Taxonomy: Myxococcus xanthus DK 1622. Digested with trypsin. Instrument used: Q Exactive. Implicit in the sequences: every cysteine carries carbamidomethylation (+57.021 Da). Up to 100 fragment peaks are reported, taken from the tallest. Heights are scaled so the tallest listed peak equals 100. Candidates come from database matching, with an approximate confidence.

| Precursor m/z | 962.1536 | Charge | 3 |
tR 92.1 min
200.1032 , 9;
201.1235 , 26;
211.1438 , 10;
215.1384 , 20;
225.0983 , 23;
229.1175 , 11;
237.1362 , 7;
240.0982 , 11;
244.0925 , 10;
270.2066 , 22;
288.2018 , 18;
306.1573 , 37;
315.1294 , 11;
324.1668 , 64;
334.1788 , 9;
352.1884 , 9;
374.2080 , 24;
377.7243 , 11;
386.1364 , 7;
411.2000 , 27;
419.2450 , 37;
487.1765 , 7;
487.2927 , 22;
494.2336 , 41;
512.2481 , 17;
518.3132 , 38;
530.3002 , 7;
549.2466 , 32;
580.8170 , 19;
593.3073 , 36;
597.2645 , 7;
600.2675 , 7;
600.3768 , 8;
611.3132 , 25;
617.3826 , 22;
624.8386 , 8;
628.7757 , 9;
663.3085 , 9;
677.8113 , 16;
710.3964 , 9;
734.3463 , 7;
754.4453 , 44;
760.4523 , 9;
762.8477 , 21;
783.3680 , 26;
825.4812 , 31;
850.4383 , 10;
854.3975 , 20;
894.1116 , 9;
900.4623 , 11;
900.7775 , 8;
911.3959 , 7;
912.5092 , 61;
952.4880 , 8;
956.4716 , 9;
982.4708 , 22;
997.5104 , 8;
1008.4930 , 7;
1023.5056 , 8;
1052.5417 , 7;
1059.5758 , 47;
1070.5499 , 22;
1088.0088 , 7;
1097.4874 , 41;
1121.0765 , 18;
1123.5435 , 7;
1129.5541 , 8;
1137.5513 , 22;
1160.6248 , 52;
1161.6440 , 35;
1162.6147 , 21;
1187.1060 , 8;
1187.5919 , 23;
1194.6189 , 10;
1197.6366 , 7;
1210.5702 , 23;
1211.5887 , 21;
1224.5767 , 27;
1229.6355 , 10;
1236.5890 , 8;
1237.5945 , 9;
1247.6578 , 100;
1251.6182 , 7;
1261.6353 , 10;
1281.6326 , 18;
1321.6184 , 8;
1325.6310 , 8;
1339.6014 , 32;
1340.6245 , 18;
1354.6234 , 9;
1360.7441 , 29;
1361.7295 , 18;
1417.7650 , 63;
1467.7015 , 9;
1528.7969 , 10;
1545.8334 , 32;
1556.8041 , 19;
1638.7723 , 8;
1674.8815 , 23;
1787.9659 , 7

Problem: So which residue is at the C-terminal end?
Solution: R, arginine.

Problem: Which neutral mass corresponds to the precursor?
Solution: Subtract 1.00728 from the m/z and multiply the result by 3: 2883.439 Da.

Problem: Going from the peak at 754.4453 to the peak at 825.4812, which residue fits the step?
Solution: Gap 71.0359: alanine (A), residue mass 71.0371.

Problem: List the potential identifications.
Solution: SVHSTVGDAQDLEQGLSTFSAHVVMLR, high, 90%

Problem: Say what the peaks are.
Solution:
288.20  y2 +LR
419.25  y3 +M
518.31  y4 +V
617.38  y5 +V
754.45  y6 +H
377.72  y6++
825.48  y7 +A
912.51  y8 +S
1059.58  y9 +F
530.30  y9++
1160.62  y10 +T
580.82  y10++
1247.66  y11 +S
1360.74  y12 +L
1417.77  y13 +G
1545.83  y14 +Q
1674.88  y15 +E
1787.97  y16 +L
1137.55  y21++
1187.11  y22++ +V
324.17  b3 +SVH
411.20  b4 +S
512.25  b5 +T
611.31  b6 +V
306.16  b6++
783.37  b8 +GD
854.40  b9 +A
982.47  b10 +Q
1097.49  b11 +D
549.25  b11++
1210.57  b12 +L
1339.60  b13 +E
734.35  b14++ +Q
762.85  b15++ +G
1229.64  y11-H2O
1528.80  y14-NH3
494.23  b5-H2O
593.31  b6-H2O
597.26  b12-NH3++
1321.62  b13-H2O
1224.58  b24-H2O++
956.47  p-NH3+++
200.10  int(AQ)
201.12  int(TV)
225.10  int(HS)
229.12  int(DL)
237.14  int(VH)
244.09  int(QD)
315.13  int(DAQ)